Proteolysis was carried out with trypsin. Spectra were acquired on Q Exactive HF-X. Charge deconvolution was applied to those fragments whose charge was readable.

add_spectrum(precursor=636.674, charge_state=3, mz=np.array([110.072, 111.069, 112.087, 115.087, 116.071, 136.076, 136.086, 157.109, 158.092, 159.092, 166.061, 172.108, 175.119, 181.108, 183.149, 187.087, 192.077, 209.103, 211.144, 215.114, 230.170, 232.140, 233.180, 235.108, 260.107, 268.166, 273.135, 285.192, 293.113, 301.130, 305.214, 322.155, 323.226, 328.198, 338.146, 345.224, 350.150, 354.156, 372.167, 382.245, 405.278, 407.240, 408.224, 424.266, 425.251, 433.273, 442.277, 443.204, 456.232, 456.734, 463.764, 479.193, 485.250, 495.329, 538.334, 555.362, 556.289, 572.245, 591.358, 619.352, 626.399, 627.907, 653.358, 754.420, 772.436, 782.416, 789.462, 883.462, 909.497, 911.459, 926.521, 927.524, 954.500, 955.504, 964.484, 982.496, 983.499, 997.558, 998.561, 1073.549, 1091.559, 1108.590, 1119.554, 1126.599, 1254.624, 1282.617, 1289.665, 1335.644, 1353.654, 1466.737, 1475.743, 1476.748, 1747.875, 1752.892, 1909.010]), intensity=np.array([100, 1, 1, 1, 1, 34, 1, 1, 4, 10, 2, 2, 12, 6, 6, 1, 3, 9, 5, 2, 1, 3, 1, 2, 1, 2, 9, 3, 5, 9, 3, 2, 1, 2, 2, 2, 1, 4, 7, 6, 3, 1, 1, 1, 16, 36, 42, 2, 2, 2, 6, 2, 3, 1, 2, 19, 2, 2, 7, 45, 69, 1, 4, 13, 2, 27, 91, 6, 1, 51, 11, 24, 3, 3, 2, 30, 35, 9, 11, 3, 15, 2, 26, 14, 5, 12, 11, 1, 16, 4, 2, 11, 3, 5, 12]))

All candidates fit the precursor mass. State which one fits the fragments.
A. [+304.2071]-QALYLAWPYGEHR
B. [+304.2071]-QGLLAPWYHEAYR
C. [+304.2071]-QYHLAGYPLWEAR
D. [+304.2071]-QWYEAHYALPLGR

Answer: D

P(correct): 99%
Marked peaks:
110.072 H immonium
112.087 R-17 immonium
136.076 Y immonium
157.109 y1-18
158.092 y1-17
159.092 W immonium
175.119 y1
181.108 internal AH-28
183.149 internal LP-28
209.103 internal AH
211.144 internal LP
215.114 y2-17
232.140 y2
235.108 internal YA
268.166 internal PLG
273.135 internal HY-28
293.113 internal YE
301.130 internal HY
305.214 cleaved tag
322.155 internal WY-28
328.198 y3-17
338.146 internal EAH
345.224 y3
350.150 internal WY
372.167 internal AHY
405.278 a1
424.266 y4-18
425.251 y4-17
433.273 b1
442.277 y4
443.204 internal AHYA
463.764 y8^2
479.193 internal WYE
485.250 internal HYAL
538.334 y5-17
555.362 y5
591.358 a2
619.352 b2
626.399 y6
754.420 a3
772.436 y7-17
782.416 b3
789.462 y7
883.462 a4
909.497 y8-17
911.459 b4
926.521 y8
954.500 a5
955.504 a5 M+1
964.484 b5-18
982.496 b5
983.499 b5 M+1
997.558 y9
998.561 y9 M+1
1091.559 a6
1108.590 y10-18
1119.554 b6
1126.599 y10
1254.624 a7
1282.617 b7
1289.665 y11
1335.644 b8-18
1353.654 b8
1466.737 b9
1475.743 y12